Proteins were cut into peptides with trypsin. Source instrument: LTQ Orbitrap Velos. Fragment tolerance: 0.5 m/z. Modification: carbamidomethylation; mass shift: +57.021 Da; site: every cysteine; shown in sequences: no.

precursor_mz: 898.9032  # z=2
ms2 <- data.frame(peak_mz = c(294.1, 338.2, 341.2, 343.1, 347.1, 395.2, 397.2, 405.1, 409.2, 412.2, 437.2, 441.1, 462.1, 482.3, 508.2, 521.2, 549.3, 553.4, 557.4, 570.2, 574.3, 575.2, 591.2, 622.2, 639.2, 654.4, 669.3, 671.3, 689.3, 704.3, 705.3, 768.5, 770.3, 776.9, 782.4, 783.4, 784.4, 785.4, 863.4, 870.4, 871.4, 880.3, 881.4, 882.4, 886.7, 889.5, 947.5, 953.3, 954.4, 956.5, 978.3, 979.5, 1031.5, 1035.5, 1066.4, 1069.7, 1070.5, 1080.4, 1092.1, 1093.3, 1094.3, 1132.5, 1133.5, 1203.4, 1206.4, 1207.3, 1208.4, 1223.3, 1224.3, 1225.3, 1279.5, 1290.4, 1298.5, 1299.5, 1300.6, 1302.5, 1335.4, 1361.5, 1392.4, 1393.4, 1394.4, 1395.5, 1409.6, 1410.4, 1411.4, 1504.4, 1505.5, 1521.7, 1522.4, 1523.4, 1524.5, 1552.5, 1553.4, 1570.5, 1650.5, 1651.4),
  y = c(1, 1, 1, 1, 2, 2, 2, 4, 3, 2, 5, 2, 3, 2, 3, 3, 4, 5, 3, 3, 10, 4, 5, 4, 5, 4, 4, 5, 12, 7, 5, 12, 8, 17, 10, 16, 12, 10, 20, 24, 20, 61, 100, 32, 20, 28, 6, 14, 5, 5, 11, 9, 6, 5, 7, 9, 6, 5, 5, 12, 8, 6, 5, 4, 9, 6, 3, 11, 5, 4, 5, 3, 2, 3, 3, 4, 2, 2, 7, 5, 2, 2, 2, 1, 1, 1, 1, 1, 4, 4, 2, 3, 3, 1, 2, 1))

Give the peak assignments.
574.3 = y4 | 689.3 = y5 +D | 978.3 = y7 +CE | 1093.3 = y8 +D | 1206.4 = y9 +I | 1552.5 = y12 +CGE | 776.9 = y12^2+ | 405.1 = b3 +PFC | 462.1 = b4 +G | 591.2 = b5 +E | 704.3 = b6 +I | 1223.3 = b10 | 1522.4 = b12 +WI | 1650.5 = b13 +K | 671.3 = y5-H2O | 889.5 = p-H2O^2+ | 575.2 = y4 M+1 | 1094.3 = y8 M+1 | 1207.3 = y9 M+1 | 1224.3 = b10 M+1 | 1523.4 = b12 M+1 | 1553.4 = y12 M+1 | 1651.4 = b13 M+1

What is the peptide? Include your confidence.
PFCGEIDCEDWIKK
Conf.: 99%

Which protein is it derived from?
Bifunctional glutamate/proline--tRNA ligase (EPRS1, P07814), residues 1446 to 1459.

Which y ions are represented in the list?
y4, y5, y7, y8, y9 and y12.

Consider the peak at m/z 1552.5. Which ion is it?
The signal at m/z 1552.5 is annotated y12: the last 12 residues (CGEIDCEDWIKK), charge 1+.

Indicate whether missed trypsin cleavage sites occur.
1 skipped, after K13.